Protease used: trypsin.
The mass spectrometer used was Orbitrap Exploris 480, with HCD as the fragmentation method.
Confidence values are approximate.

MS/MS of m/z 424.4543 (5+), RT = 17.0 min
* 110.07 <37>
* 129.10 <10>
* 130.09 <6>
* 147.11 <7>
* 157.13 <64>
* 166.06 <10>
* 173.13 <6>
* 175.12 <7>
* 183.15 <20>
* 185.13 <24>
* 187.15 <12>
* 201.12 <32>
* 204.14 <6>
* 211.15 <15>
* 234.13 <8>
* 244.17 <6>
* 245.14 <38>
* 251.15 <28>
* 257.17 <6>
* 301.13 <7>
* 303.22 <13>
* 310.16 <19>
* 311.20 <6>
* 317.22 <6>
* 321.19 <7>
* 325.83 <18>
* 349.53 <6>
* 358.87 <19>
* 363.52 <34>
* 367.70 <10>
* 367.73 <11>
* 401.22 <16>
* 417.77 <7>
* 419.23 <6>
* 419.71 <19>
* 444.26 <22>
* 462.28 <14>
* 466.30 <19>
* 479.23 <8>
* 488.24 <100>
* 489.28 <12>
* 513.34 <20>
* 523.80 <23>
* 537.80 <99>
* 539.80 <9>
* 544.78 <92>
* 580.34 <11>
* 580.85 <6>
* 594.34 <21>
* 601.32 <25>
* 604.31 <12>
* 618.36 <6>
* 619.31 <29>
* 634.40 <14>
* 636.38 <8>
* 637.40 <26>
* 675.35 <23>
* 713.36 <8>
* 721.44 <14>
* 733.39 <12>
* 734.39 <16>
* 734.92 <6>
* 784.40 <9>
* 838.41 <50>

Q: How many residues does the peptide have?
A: 19 residues.

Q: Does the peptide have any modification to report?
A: No modifications to list.

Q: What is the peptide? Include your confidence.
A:
1) VRLEHRPGELPLAHPVLGK, probability 99%

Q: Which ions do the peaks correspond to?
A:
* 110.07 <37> imm(H)
* 129.10 <10> y1-H2O
* 130.09 <6> y1-NH3
* 147.11 <7> y1
* 157.13 <64> ?
* 166.06 <10> ?
* 173.13 <6> ?
* 175.12 <7> ?
* 183.15 <20> ?
* 185.13 <24> ?
* 187.15 <12> ?
* 201.12 <32> ?
* 204.14 <6> y2
* 211.15 <15> ?
* 234.13 <8> ?
* 244.17 <6> ?
* 245.14 <38> ?
* 251.15 <28> ?
* 257.17 <6> y5++
* 301.13 <7> ?
* 303.22 <13> ?
* 310.16 <19> ?
* 311.20 <6> y9+++
* 317.22 <6> y3
* 321.19 <7> ?
* 325.83 <18> ?
* 349.53 <6> ?
* 358.87 <19> b9+++
* 363.52 <34> ?
* 367.70 <10> ?
* 367.73 <11> ?
* 401.22 <16> ?
* 417.77 <7> y8++
* 419.23 <6> ?
* 419.71 <19> ?
* 444.26 <22> ?
* 462.28 <14> ?
* 466.30 <19> y9++
* 479.23 <8> ?
* 488.24 <100> ?
* 489.28 <12> ?
* 513.34 <20> y5
* 523.80 <23> ?
* 537.80 <99> b9++
* 539.80 <9> ?
* 544.78 <92> ?
* 580.34 <11> ?
* 580.85 <6> ?
* 594.34 <21> b10++
* 601.32 <25> ?
* 604.31 <12> ?
* 618.36 <6> ?
* 619.31 <29> ?
* 634.40 <14> ?
* 636.38 <8> ?
* 637.40 <26> ?
* 675.35 <23> ?
* 713.36 <8> ?
* 721.44 <14> y7
* 733.39 <12> ?
* 734.39 <16> ?
* 734.92 <6> b13++
* 784.40 <9> ?
* 838.41 <50> ?
Probable co-eluting peptide: RLSSPDGVAMIK, charge 3, m/z 425.24; its peaks: 444.26: b4, 462.28: y4, 618.36: y6, 713.36: b7, 733.39: y7